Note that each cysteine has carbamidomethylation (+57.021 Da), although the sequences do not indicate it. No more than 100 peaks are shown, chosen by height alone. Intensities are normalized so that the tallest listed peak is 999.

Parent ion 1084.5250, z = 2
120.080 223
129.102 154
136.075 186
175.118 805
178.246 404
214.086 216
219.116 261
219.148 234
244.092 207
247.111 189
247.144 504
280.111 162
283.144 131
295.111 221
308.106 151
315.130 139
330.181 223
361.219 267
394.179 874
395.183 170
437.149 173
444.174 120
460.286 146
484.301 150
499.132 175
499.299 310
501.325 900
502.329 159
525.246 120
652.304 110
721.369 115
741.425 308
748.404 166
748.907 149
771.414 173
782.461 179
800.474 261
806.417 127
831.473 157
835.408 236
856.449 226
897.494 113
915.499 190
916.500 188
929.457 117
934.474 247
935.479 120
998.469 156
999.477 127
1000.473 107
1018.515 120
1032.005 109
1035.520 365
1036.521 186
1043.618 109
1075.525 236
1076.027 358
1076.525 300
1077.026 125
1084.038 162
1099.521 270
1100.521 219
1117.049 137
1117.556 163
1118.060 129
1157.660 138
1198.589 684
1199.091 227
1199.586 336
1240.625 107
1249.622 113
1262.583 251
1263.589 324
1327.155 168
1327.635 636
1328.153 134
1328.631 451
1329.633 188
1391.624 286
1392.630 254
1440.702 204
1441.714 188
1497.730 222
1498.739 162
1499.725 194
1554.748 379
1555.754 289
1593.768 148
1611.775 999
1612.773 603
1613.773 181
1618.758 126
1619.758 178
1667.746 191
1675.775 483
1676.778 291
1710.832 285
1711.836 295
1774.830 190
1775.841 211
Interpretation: YFGGGAVQMNIDDLADGIRR
Estimated probability: 90%
Modifications: none | Elemental formula: C93H146N28O30S | Error: -5.8 ppm | Share of listed intensity explained: 23% | Cleavages seen: 6 of 19 | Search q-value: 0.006 | Neutral mass: 2167.035 Da | Residues the ladder does not order: Y1-F2, G3-V7, Q8-D12, L14-D16, G17-R19
Peak annotations:
mz,ion
120.080,immonium F
136.075,immonium Y
175.118,y1
244.092,int. ADG
283.144,a2
484.301,y4-NH3
501.325,y4
502.329,y4 13C
652.304,b7
782.461,y7-H2O
800.474,y7
835.408,y15-NH3++
897.494,y8-H2O
915.499,y8
916.500,y8 13C
929.457,y18++
1075.525,prec-H2O++
1076.027,prec-NH3++
1076.525,prec-NH3++ 13C
1077.026,prec-NH3++ 13C2
1240.625,y11-NH3
1499.725,y13-NH3
1667.746,b16

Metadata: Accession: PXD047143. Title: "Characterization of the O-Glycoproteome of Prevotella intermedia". Organism(s): Prevotella intermedia ATCC 25611 = DSM 20706. Prevotella intermedia was fractionated into membrane, soluble, detergent-extracted inner membrane and outer membrane vesicle samples to characterise its O-glycoproteome. Some membrane and vesicle samples were partially deglycosylated with trifluoromethanesulfonic acid. Proteins were separated by SDS-PAGE into 12 gel segments, digested and analysed by LC-MS/MS. Peptides were generated by digestion with trypsin. Instrument: Orbitrap Fusion Lumos.